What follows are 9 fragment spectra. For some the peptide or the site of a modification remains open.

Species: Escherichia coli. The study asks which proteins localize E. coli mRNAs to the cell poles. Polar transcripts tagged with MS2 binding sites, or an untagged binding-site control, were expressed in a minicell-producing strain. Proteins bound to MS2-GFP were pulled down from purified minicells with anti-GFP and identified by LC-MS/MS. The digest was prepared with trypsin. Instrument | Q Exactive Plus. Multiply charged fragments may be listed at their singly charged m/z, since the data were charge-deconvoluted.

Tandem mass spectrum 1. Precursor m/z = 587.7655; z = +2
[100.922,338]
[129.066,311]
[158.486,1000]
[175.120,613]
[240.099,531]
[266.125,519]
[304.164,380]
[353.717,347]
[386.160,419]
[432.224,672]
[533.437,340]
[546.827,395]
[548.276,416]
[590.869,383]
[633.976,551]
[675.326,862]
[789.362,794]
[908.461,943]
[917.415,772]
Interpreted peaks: 175.12 y1 +R | 304.16 y2 +E | 432.22 y3 +Q | 675.33 y5 +GW | 789.36 y6 +N | 917.42 y7 +Q | 240.10 b2-18
Peptide candidates: {"EQQNGWQER": "firm, 99%"}

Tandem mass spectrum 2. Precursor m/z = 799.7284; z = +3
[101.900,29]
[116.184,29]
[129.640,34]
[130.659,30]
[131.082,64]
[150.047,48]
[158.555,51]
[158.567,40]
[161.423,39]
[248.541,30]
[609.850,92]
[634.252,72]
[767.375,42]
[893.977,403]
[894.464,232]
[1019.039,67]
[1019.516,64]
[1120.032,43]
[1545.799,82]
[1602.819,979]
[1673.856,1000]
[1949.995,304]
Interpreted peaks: 609.85 y10(2+) | 1545.80 y13 +PDD | 1602.82 y14 +G | 1673.86 y15 +A | 893.98 y16(2+) +L | 1950.00 y17 +Y | 131.08 a2
Peptide candidates: {"SADSSYLAGPDDIYVSPSQIRR": "good, 90%"}

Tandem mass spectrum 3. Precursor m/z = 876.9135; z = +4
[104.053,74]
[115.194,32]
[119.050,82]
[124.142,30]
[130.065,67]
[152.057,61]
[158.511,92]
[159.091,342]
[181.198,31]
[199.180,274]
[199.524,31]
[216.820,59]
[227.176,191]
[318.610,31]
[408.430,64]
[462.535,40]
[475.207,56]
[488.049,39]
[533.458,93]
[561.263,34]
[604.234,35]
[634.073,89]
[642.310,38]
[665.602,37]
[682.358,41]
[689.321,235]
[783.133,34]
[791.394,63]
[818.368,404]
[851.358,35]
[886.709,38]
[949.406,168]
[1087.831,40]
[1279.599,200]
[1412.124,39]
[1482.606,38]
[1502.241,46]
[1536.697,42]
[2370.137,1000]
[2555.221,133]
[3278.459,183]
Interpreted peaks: 561.26 y4 | 689.32 y5 +Q | 818.37 y6 +E | 949.41 y7 +M | 475.21 y7(2+) | 1482.61 y11 | 3278.46 y28 | 227.18 b2 +IL | 2370.14 b22 | 199.18 a2 | 104.05 M immonium | 159.09 W immonium
Peptide candidates: {"ILFYTGVNHKIGEVHDGAATMDWMEQEQER": "tentative, 60%", "something unlisted": "tentative, 40%"}

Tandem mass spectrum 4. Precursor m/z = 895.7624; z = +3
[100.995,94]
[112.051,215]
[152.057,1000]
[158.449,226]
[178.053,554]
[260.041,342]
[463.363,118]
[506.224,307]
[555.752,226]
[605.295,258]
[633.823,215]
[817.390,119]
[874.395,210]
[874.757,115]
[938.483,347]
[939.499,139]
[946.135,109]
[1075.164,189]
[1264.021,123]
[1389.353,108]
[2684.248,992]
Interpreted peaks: 938.48 y9 | 874.40 b9 | 506.22 b10(2+) +H | 555.75 b11(2+) +V | 605.30 b12(2+) +V
Peptide candidates: {"[Gln->pyro-Glu]-QSGGRGQYGHVVIDM[Oxidation]YPLEPGSNPK": "tentative, 60%", "something unlisted": "tentative, 40%"}

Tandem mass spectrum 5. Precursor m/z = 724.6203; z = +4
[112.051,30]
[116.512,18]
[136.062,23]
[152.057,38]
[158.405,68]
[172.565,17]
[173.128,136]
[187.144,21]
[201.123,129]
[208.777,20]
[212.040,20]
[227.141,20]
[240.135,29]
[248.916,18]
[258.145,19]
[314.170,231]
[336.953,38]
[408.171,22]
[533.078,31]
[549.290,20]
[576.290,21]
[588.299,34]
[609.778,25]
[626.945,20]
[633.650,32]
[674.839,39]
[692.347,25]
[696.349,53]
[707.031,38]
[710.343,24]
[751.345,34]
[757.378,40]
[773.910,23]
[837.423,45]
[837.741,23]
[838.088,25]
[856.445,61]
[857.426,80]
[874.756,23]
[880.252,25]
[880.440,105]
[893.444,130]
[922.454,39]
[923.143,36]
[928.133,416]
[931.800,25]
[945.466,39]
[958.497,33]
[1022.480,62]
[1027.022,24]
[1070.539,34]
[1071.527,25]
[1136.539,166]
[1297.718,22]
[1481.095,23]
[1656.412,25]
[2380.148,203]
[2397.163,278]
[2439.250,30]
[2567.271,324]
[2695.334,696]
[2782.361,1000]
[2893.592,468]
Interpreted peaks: 893.44 y8 | 1022.48 y9 +E | 958.50 y17(2+) | 1027.02 y18(2+) +H | 1070.54 y19(2+) +S | 2397.16 y21 +QE | 837.42 y22(3+) +I | 2567.27 y23 +G | 2695.33 y25 +GA | 2782.36 y26 +S | 928.13 y26(3+) | 696.35 y26(4+) | 201.12 b2 +IS | 258.15 b3 +G | 773.91 y14-18(2+) | 2380.15 y21-17 | 240.14 b3-18 | 757.38 b15-18(2+) | 173.13 a2
Peptide candidates: {"ISGAGIQESHVHDVTITKESPNYRLGS": "good, 90%"}

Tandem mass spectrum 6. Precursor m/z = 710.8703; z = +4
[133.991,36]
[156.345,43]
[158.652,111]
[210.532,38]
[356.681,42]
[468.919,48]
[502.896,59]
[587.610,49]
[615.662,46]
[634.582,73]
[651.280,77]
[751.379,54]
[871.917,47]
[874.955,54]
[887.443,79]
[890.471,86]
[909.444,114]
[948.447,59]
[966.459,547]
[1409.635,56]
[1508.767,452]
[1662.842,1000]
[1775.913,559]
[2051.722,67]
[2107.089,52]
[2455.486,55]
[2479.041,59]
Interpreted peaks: 751.38 y6 | 909.44 y8 +GT | 966.46 y9 +G | 1508.77 b14 | 1662.84 b16 +PG | 1775.91 b17 +L | 948.45 y9-18 | 887.44 y17-17(2+)
Peptide candidates: {"TDLHGTAVRVTDIEPGLVGGTEFSNVR": "tentative, 60%", "something unlisted": "tentative, 40%"}

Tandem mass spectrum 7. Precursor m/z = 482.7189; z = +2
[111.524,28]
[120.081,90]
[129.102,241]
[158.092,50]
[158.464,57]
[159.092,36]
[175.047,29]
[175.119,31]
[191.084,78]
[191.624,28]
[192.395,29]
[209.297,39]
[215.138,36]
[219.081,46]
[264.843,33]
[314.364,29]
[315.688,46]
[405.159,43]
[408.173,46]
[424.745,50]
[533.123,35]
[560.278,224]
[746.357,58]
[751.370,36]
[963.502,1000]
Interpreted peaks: 175.12 y1 +R | 560.28 y5 | 746.36 y6 +W | 219.08 b2 +M[Oxidation]A | 405.16 b3 +W | 158.09 y1-17 | 191.08 a2 | 159.09 W immonium
Peptide candidates: {"M[Oxidation]AWAENAR": "good, 90%"}

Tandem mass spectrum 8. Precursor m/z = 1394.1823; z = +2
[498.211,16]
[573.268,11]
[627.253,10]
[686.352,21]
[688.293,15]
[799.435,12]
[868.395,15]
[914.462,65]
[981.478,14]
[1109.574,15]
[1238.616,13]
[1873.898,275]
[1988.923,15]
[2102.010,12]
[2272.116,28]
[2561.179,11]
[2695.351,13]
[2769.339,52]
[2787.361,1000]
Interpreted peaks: 2561.18 y21 | 2787.36 p
Peptide candidates: {"LLC[Carbamidomethyl]DESTLQQWRYPPSGFGITYR": "tentative, 60%", "something unlisted": "tentative, 40%"}

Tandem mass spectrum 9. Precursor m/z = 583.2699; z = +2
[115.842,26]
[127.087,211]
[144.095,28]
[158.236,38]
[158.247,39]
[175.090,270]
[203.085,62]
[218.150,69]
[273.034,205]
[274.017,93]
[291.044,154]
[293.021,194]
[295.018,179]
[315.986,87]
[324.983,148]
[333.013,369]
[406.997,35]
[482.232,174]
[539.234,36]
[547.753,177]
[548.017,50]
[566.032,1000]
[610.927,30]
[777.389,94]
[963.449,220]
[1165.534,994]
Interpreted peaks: 218.15 y2 +AK | 777.39 y7 | 963.45 y9 +GE | 482.23 y9(2+) | 547.75 y10(2+) +M | 203.09 b2 +AM | 539.23 y10-17(2+) | 175.09 a2 | 1165.53 p
Peptide candidates: {"AMGEMKNGEAK": "good, 90%"}